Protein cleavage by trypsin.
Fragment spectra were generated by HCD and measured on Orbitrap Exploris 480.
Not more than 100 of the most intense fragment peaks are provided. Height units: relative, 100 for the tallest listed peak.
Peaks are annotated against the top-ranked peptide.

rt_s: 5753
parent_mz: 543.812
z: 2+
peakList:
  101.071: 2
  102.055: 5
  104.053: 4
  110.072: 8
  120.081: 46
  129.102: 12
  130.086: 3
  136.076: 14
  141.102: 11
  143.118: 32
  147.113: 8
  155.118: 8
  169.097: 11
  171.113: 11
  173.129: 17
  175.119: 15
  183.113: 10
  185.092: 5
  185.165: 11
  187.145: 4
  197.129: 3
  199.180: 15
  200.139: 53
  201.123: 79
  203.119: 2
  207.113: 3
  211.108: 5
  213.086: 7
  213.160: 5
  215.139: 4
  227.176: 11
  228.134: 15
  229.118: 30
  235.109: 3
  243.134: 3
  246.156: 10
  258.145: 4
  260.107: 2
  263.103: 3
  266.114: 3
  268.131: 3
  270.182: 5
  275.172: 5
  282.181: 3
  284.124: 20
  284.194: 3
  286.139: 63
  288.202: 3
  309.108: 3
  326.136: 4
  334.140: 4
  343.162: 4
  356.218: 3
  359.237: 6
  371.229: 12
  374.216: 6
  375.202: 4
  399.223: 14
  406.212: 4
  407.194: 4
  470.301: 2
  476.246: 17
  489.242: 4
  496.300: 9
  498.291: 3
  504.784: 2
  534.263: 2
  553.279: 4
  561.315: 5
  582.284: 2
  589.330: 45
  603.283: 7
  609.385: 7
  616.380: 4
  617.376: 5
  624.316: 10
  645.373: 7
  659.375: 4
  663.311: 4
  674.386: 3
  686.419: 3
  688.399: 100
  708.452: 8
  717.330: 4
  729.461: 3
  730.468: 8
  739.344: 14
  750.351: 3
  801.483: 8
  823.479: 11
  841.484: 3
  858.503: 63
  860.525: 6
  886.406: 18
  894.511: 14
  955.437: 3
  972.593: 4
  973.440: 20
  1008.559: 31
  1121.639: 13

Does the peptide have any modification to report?
No, nothing to report.

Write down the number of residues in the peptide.
The peptide is 10 residues long.

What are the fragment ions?
688.399 [y6] | 201.123 [a2] | 286.139 [b3] | 858.503 [y8] | 589.330 [y5] | 143.118 [int(LG-CO)] | 229.118 [b2] | 476.246 [y4] | 175.119 [y1] | 399.223 [b4] | 371.229 [a4] | 171.113 [int(LG)] | 185.165 [int(IV-CO)] | 246.156 [y2] | 801.483 [y7] | 213.160 [int(IV)] | 102.055 [imm E] | 211.108 [b2-H2O] | 270.182 [int(GIV)] | 215.139 [int(LT)] | 187.145 [int(LT-CO)] | 375.202 [y3] | 258.145 [a3] | 197.129 [int(LT-H2O)] | 498.291 [b5] | 284.194 [int(LGI)] | 841.484 [y8-NH3] | 268.131 [b3-H2O]

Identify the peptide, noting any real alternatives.
DLGIVLTEAR
Probability: 99%
Close rivals: none close
Further peaks fit a co-eluting peptide: NIDPALNADVLHALR, charge 3, m/z 544.63; its peaks: 228.134 [b2] | 288.202 [y2] | 343.162 [b3] | 359.237 [y3] | 496.300 [y4] | 609.385 [y5] | 708.452 [y6] | 823.479 [y7] | 894.511 [y8] | 1008.559 [y9] | 1121.639 [y10]